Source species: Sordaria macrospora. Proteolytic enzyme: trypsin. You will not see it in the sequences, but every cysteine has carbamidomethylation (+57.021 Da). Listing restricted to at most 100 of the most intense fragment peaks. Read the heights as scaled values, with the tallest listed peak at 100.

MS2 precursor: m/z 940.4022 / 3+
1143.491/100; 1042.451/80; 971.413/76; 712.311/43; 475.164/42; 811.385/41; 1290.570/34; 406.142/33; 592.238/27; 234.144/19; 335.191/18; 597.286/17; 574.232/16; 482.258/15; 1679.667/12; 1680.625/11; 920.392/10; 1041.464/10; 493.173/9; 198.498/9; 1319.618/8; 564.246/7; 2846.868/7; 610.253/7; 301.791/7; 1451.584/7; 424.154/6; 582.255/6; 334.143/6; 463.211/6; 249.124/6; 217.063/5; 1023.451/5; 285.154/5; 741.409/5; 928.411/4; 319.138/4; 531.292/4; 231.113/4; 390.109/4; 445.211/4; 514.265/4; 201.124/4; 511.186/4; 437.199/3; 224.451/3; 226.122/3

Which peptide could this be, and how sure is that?
  EFM(+15.99)SVFGNLVDNCFTACVDDFTSK 99%

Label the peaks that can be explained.
234.144 [y2]; 249.124 [a2]; 285.154 [int. GNL]; 319.138 [int. FGN]; 334.143 [int. M(+15.99)SV]; 335.191 [y3]; 390.109 [int. DNC]; 406.142 [b3-H2O]; 424.154 [b3]; 482.258 [y4]; 493.173 [b4-H2O]; 511.186 [b4]; 582.255 [a5]; 592.238 [b5-H2O]; 597.286 [y5]; 610.253 [b5]; 712.311 [y6]; 811.385 [y7]; 971.413 [y8]; 1023.451 [b9-H2O]; 1041.464 [b9]; 1042.451 [y9]; 1143.491 [y10]; 1290.570 [y11]; 1679.667 [y14]

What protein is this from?
Mitochondrial import inner membrane translocase subunit (SMACR_02231, A0A8S8ZRQ4), residues 23 to 46.